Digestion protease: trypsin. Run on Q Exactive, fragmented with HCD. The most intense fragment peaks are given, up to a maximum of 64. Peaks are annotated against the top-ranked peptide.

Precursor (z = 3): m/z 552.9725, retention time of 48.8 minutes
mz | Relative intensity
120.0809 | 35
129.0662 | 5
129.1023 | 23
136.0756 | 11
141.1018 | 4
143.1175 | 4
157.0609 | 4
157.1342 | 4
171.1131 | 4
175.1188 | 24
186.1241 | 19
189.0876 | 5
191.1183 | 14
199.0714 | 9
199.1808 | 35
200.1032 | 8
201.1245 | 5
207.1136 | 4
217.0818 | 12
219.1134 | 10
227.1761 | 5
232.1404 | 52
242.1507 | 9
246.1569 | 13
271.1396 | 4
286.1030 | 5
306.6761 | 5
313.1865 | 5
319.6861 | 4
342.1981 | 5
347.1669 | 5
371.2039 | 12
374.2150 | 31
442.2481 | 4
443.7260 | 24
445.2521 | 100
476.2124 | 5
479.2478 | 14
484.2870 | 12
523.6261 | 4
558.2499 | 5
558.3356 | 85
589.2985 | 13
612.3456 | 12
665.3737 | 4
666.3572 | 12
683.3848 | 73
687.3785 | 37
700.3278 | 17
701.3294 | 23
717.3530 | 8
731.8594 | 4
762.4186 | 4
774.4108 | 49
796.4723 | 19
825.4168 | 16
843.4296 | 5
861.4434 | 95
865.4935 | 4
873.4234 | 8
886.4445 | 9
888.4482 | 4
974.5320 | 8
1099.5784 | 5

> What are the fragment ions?
175.1188 [y1] | 246.1569 [y2] | 374.2150 [y3] | 445.2521 [y4] | 558.3356 [y5] | 687.3785 [y6] | 774.4108 [y7] | 861.4434 [y8] | 974.5320 [y9] | 371.2039 [b2] | 484.2870 [b3] | 612.3456 [b4] | 306.6761 [b4(2+)] | 683.3848 [b5] | 342.1981 [b5(2+)] | 796.4723 [b6] | 442.2481 [b7(2+)] | 1099.5784 [b9] | 843.4296 [y8-18] | 479.2478 [y9-17(2+)] | 665.3737 [b5-18] | 666.3572 [b5-17] | 865.4935 [b7-18] | 189.0876 [int(SE-28)] | 199.0714 [int(SE-18)] | 200.1032 [int(QA)] | 201.1245 [int(LS)] | 217.0818 [int(SE)] | 242.1507 [int(QL)] | 271.1396 [int(AQA)] | 313.1865 [int(LQA)]

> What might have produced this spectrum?
* K[+114.0429]QLQALSSELAQAR	high

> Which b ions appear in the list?
b2, b3, b4, b5, b6, b7 and b9.